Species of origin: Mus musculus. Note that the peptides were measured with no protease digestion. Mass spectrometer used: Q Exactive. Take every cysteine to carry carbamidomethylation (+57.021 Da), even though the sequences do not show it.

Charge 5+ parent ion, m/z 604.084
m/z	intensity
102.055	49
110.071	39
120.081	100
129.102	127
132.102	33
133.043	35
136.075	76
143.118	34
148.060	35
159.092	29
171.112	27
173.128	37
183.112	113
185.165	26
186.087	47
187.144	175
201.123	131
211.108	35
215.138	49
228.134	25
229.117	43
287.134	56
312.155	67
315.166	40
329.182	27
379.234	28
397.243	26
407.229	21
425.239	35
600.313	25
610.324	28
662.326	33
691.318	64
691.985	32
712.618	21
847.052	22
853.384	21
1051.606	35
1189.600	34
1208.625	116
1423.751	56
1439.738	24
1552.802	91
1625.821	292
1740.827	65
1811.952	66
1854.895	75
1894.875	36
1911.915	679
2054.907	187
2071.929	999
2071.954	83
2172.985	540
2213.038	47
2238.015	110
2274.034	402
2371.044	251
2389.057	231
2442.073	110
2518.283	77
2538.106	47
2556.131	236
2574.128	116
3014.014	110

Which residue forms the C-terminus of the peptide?
That is arginine (R).

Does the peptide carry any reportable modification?
Negative.

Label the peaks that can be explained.
| m/z | ion |
|---|---|
| 1051.606 | y(7) |
| 1439.738 | y(10) |
| 1625.821 | y(11) |
| 1740.827 | y(12) |
| 1854.895 | y(13) |
| 1911.915 | y(14) |
| 2071.954 | y(15) |
| 691.318 | y(15)^3 |
| 2172.985 | y(16) |
| 2274.034 | y(17) |
| 2389.057 | y(18) |
| 2574.128 | y(20) |
| 229.117 | b(2) |
| 662.326 | y(9)-NH3^2 |
| 1894.875 | y(14)-NH3 |
| 2054.907 | y(15)-NH3 |
| 2371.044 | y(18)-H2O |
| 2442.073 | y(19)-H2O |
| 2556.131 | y(20)-H2O |
| 211.108 | b(2)-H2O |
| 312.155 | b(3)-H2O |
| 425.239 | b(4)-H2O |
| 610.324 | b(6)-H2O |
| 102.055 | a(1) |
| 201.123 | a(2) |
| 186.087 | int NA |
| 187.144 | int TI-CO |
| 215.138 | int TI |
| 228.134 | int IN |
| 329.182 | int TIN |
| 110.071 | immonium H |
| 133.043 | immonium C(cam) |
| 159.092 | immonium W |

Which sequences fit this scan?
EVTINADTTCGNDWVCEHRWRQIR
Probability: 99%
Other possibilities: none

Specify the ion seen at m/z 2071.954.
The ion y(15) gives the peak at m/z 2071.954; it corresponds to the last 15 residues (CGNDWVCEHRWRQIR), charge 1+.

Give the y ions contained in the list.
y7, y10, y11, y12, y13, y14, y15, y16, y17, y18 and y20.